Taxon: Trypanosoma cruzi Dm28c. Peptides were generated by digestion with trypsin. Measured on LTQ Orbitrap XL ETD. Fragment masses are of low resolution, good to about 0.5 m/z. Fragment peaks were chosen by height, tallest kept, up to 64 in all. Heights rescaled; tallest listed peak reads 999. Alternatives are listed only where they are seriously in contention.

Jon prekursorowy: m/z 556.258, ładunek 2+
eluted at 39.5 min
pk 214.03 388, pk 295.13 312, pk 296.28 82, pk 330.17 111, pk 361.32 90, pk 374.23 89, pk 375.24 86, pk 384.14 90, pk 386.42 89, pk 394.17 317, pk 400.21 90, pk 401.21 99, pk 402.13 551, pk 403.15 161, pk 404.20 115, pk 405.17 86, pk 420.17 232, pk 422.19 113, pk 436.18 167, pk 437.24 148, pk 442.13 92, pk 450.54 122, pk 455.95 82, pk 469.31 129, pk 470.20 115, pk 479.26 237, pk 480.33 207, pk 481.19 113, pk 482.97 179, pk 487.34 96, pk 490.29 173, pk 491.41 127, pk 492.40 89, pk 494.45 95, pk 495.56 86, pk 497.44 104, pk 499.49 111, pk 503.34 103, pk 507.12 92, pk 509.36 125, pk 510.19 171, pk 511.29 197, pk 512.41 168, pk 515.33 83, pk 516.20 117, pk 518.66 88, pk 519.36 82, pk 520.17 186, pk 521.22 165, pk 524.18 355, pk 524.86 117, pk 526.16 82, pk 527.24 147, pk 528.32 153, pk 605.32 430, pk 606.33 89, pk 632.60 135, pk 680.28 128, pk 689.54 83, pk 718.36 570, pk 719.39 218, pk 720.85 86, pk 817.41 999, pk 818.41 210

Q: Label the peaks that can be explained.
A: 361.32 = y(3) +ADR | 490.29 = y(4) +E | 605.32 = y(5) +D | 718.36 = y(6) +L | 817.41 = y(7) +V | 295.13 = b(2) +FM[Oxidation] | 394.17 = b(3) +V | 606.33 = y(5) M+1 | 719.39 = y(6) M+1 | 818.41 = y(7) M+1

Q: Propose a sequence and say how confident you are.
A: FM[Oxidation]VLDEADR, probability 0.99

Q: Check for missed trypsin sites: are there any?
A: The peptide contains none.

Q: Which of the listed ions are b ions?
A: b2 and b3.

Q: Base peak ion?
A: The signal at m/z 817.41 is annotated y(7): the last 7 residues (VLDEADR), charge 1+.

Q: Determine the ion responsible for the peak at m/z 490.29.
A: Assignment for m/z 490.29: y(4), i.e. the last 4 residues (EADR), charge 1+.